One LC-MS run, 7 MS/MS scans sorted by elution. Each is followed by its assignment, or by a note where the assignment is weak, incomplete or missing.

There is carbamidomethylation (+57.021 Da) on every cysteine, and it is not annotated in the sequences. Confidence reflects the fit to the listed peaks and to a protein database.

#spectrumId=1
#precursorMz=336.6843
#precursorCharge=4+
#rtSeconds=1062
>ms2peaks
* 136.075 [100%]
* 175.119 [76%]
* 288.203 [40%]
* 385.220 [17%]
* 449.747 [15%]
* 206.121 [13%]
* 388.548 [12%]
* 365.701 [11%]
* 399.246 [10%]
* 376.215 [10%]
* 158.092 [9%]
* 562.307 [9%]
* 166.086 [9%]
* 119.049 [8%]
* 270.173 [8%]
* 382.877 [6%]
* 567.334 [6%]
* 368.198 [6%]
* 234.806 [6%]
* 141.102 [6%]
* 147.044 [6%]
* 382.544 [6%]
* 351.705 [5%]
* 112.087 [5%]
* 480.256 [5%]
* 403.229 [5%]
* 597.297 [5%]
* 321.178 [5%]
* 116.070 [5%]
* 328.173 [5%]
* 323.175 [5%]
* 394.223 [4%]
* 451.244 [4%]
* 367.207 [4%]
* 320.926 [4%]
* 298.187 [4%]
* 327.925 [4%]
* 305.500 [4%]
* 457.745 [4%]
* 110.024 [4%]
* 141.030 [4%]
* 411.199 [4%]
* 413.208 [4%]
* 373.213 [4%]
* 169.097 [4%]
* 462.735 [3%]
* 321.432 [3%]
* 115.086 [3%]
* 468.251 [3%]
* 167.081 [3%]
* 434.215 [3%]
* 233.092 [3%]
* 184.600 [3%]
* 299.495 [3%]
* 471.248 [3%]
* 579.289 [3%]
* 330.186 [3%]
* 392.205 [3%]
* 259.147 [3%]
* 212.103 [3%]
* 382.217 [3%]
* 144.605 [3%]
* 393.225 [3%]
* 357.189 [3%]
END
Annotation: 175.12: y1; 288.20: y2; 144.61: y2++; 394.22: y10+++; 434.22: b3; 562.31: b4; 330.19: b5++; 365.70: b6++; 158.09: y1-NH3; 385.22: y3-NH3; 468.25: y4-NH3; 597.30: y5-NH3; 321.18: b5-H2O++; 357.19: b6-NH3++; 462.74: b8-H2O++; 141.10: internal PA-CO; 169.10: internal PA; 399.25: internal NRK; 112.09: Imm-R-NH3; 136.08: Imm-Y
Assignment: YNRKPAET[Dehydrated]NLR
Match confidence: 80%
Also possible: YNRKPAE[Dehydrated]TNLR 10%

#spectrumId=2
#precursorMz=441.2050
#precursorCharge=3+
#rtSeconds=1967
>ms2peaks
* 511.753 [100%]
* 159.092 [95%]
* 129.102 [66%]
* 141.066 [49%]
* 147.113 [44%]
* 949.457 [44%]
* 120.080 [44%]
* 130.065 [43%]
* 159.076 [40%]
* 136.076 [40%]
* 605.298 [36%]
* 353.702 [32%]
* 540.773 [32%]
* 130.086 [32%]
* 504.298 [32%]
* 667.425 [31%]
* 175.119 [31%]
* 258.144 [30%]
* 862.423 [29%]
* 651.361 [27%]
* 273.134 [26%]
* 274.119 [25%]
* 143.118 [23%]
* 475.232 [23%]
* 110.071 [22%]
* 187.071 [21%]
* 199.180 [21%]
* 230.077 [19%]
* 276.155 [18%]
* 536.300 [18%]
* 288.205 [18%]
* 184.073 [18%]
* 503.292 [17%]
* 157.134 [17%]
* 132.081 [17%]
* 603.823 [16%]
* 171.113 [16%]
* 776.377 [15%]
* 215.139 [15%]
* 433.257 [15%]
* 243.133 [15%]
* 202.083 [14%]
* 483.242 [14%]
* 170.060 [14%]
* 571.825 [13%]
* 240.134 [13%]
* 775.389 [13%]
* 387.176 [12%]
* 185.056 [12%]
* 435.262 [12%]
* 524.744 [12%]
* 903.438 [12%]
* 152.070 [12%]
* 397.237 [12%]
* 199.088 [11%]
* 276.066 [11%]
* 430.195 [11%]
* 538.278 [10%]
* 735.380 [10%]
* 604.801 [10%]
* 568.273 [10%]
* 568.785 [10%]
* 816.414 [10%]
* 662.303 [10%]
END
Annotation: 147.11: y1; 276.16: y2; 662.30: y5; 775.39: y6; 862.42: y7; 949.46: y8; 475.23: y8++; 568.27: y9++; 187.07: b2; 129.10: y1-H2O; 130.09: y1-NH3; 258.14: y2-H2O; 159.08: a2; 159.09: Imm-W
Assignment: ADWSSLS[Formyl]RDEK
Match confidence: 85%
Elemental formula: C55H84N16O22; Theoretical neutral mass: 1320.5946 Da; Bond coverage: 7 of 10; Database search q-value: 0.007; Protein match: Cytochrome c oxidase subunit 4 isoform 1, mitochondrial (Cox4i1, P19783)

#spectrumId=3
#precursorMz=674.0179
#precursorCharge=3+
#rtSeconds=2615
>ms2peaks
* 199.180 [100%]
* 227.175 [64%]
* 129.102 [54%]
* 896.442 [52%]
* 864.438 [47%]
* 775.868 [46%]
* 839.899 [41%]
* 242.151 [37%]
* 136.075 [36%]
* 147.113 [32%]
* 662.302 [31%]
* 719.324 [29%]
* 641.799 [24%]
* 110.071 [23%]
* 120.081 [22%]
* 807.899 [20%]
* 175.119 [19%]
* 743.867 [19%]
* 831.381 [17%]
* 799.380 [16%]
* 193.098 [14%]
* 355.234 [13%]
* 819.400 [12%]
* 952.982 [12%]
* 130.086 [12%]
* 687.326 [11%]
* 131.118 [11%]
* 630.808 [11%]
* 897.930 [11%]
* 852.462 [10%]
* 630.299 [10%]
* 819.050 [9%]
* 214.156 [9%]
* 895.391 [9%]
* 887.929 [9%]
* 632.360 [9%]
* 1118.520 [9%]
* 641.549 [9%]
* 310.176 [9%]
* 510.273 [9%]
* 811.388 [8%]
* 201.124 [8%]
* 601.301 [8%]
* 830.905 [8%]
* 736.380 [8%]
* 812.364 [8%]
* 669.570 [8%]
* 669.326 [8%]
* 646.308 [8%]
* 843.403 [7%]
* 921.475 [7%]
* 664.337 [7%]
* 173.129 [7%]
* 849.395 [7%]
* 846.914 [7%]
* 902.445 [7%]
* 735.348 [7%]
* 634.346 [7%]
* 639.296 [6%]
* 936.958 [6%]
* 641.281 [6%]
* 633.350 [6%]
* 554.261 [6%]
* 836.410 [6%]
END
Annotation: 147.11: y1; 310.18: y2; 812.36: y7; 662.30: y11++; 719.32: y12++; 775.87: y13++; 839.90: y14++; 896.44: y15++; 952.98: y16++; 227.18: b2; 129.10: y1-H2O; 130.09: y1-NH3; 687.33: y12-CH4SO++; 743.87: y13-CH4SO++; 807.90: y14-CH4SO++; 830.91: y14-H2O++; 831.38: y14-NH3++; 864.44: y15-CH4SO++; 887.93: y15-NH3++; 199.18: a2; 214.16: internal LQ-CO; 242.15: internal LQ; 355.23: internal LLQ; 136.08: Imm-Y
Assignment: LLLQINPEREPGNM[Oxidation]SYK with an M+2 precursor
Match confidence: 50%
Also possible: LLLQINPEREP[Oxidation]GNMSYK with an M+2 precursor 45%
Protein match: Huntingtin (Htt, P42859)

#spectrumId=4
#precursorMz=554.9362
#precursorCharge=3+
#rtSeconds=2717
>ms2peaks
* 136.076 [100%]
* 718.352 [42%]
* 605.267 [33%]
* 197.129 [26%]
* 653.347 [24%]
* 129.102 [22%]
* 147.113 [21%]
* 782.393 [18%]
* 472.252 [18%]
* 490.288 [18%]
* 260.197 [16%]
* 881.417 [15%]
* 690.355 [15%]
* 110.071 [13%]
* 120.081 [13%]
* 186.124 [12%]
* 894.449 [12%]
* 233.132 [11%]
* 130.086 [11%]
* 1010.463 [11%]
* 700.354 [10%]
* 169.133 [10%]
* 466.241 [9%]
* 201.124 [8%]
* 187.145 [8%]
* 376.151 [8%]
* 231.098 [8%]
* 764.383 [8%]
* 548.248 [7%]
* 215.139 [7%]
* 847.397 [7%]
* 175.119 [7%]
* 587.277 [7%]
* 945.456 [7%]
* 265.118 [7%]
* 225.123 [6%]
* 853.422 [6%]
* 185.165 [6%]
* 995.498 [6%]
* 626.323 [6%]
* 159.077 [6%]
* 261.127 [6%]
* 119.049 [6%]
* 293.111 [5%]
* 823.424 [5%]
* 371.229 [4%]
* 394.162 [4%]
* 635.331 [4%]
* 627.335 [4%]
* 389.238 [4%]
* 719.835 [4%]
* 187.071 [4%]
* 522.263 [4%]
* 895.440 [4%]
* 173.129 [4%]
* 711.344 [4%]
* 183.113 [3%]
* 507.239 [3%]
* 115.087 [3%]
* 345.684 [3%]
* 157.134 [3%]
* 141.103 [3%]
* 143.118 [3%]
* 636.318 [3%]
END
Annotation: 147.11: y1; 260.20: y2; 389.24: y3; 490.29: y4; 653.35: y5; 782.39: y6; 945.46: y7; 225.12: b2; 548.25: b5; 605.27: b6; 718.35: b7; 881.42: b8; 1010.46: b9; 129.10: y1-H2O; 130.09: y1-NH3; 371.23: y3-H2O; 636.32: y5-NH3; 764.38: y6-H2O; 197.13: a2; 690.36: a7; 853.42: a8; 159.08: internal GE-CO; 187.07: internal GE; 231.10: internal TE; 265.12: internal YT; 293.11: internal YE; 376.15: internal EYT-H2O; 394.16: internal EYT; 110.07: Imm-H; 136.08: Imm-Y
Assignment: [Glu->pyro-Glu]-ELGEHGLYEYTELK
Match confidence: 75%

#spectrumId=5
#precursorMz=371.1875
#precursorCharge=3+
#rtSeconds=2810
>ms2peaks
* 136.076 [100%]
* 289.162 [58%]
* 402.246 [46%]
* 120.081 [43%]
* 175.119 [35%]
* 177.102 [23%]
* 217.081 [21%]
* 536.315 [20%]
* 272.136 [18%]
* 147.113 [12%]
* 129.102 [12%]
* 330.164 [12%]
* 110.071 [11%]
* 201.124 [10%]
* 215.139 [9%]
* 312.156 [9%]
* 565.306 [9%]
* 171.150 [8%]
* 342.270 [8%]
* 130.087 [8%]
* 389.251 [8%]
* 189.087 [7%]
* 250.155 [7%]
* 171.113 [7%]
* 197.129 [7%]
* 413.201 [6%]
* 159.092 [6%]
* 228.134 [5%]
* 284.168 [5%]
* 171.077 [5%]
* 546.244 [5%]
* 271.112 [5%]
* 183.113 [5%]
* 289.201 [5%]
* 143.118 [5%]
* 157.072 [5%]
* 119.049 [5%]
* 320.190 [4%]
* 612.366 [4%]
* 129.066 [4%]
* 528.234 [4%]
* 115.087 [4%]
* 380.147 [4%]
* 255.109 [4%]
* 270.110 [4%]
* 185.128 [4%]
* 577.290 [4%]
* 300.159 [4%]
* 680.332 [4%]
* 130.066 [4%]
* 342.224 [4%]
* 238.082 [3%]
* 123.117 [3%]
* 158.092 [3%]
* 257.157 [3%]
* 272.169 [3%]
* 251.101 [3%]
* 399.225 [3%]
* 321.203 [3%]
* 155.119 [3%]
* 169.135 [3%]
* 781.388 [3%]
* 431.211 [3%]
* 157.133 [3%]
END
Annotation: 175.12: y1; 289.16: y2; 402.25: y3; 565.31: y4; 680.33: y5; 781.39: y6; 217.08: b2; 330.16: b3; 431.21: b4; 546.24: b5; 158.09: y1-NH3; 272.14: y2-NH3; 312.16: b3-H2O; 413.20: b4-H2O; 528.23: b5-H2O; 189.09: a2; 197.13: internal LT-H2O; 215.14: internal LT; 228.13: internal LN; 380.15: internal TDY; 136.08: Imm-Y
Assignment: TDLTDYLNR with an M+1 precursor
Match confidence: 99%
Elemental formula: C47H75N13O18; Theoretical neutral mass: 1109.5353 Da; Bond coverage: 7 of 8; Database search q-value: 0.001; Protein match: Cytochrome b-c1 complex subunit 1, mitochondrial (Uqcrc1, Q9CZ13)

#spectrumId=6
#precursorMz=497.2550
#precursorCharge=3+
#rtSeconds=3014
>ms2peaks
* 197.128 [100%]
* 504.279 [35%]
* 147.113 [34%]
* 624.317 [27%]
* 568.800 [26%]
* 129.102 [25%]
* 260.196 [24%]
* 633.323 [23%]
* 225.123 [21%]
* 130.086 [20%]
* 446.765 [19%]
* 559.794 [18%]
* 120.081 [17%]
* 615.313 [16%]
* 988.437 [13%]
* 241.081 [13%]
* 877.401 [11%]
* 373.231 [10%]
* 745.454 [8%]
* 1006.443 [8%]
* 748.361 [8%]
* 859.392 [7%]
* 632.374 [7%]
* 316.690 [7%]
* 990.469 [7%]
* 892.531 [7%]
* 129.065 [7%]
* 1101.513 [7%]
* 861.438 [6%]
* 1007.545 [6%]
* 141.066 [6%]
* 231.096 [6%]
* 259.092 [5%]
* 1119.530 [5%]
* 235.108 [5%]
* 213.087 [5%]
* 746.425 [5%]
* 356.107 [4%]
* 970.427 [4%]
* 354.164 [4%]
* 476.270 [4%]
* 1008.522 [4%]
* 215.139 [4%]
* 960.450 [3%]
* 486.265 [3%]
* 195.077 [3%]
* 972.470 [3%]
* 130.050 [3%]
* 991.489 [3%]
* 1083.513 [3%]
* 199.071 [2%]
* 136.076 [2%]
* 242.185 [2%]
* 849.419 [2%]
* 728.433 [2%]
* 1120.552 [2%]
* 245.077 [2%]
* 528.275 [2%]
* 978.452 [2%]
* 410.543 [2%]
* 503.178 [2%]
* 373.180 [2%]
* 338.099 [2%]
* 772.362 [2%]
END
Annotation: 147.11: y1; 260.20: y2; 476.27: y4; 632.37: y5; 316.69: y5++; 745.45: y6; 373.23: y6++; 892.53: y7; 446.77: y7++; 1007.55: y8; 504.28: y8++; 568.80: y9++; 633.32: y10++; 225.12: b2; 354.16: b3; 1101.51: b9; 129.10: y1-H2O; 130.09: y1-NH3; 242.19: y2-H2O; 728.43: y6-NH3; 559.79: y9-H2O++; 624.32: y10-H2O++; 1083.51: b9-H2O; 197.13: a2; 231.10: internal EE-CO; 241.08: internal EE-H2O; 245.08: internal ED; 259.09: internal EE; 373.18: internal RSE; 486.27: internal IRSE; 120.08: Imm-F
Assignment: [Glu->pyro-Glu]-ELEEDFIRSELK
Match confidence: 70%

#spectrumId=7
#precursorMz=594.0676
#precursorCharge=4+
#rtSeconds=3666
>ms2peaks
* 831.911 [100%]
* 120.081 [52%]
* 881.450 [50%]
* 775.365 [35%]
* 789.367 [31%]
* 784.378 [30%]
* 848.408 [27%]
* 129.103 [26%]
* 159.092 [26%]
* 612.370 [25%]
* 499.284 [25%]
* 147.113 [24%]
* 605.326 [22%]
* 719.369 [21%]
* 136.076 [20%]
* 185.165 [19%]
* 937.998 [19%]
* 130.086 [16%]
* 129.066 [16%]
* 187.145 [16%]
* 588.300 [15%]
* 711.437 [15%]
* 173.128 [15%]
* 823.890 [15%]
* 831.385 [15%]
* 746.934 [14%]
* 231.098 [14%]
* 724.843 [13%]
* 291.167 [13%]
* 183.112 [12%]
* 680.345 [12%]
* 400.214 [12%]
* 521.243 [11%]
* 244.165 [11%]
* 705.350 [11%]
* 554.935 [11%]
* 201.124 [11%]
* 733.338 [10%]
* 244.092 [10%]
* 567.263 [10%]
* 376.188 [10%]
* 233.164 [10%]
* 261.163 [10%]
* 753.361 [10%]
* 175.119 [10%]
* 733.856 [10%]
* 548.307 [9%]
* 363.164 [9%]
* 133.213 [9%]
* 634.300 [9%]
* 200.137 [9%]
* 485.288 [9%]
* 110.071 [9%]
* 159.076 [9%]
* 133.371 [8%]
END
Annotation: none made
Assignment: no reliable match

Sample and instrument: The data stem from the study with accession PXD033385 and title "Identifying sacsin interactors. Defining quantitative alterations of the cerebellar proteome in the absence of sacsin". The study's record names Homo sapiens and Mus musculus. Conditions of this sample: strain: C57BL/6; material: cerebellum; genotype: Sacs knockout; extract: whole tissue lysate (8 M urea); method: Orbitrap Exploris 480. The digestion used trypsin. For these spectra the fragmentation method was HCD.